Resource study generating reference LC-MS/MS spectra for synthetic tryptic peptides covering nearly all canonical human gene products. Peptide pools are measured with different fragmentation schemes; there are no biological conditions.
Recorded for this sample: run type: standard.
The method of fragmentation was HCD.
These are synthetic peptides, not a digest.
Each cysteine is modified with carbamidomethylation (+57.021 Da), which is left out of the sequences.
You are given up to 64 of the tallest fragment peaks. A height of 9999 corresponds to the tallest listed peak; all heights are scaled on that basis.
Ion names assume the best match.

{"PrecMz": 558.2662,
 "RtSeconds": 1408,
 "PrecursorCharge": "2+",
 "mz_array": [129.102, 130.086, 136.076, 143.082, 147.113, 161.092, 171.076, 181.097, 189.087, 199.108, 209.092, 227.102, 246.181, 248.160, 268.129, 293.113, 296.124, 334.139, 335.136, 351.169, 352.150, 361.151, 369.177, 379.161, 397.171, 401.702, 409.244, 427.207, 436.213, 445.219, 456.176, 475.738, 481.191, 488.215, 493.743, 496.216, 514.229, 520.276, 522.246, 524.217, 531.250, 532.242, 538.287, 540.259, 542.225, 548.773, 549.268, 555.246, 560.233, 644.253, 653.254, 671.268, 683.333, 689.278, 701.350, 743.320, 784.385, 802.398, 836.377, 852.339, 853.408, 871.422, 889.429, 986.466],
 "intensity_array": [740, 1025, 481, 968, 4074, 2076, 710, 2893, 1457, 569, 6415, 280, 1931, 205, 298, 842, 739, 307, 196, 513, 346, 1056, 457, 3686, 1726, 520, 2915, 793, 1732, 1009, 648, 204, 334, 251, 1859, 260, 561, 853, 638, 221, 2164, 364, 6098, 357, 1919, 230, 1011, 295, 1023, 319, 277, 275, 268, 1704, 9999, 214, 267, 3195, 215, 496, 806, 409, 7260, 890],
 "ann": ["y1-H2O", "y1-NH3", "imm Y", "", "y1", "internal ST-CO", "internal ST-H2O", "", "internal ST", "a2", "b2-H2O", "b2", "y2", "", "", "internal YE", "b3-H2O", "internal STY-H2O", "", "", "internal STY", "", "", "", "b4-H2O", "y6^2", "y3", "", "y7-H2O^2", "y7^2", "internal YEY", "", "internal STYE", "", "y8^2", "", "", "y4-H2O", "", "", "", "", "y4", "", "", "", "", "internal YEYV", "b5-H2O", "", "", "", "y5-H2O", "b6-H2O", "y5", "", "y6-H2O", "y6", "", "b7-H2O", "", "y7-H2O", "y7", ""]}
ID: EPSTYEYVK (0.99)
Modifications: none | Precursor mass error: -0.4 ppm | Intensity explained: 74% | Cleavages seen: 8 of 8 | Residues the ladder does not order: none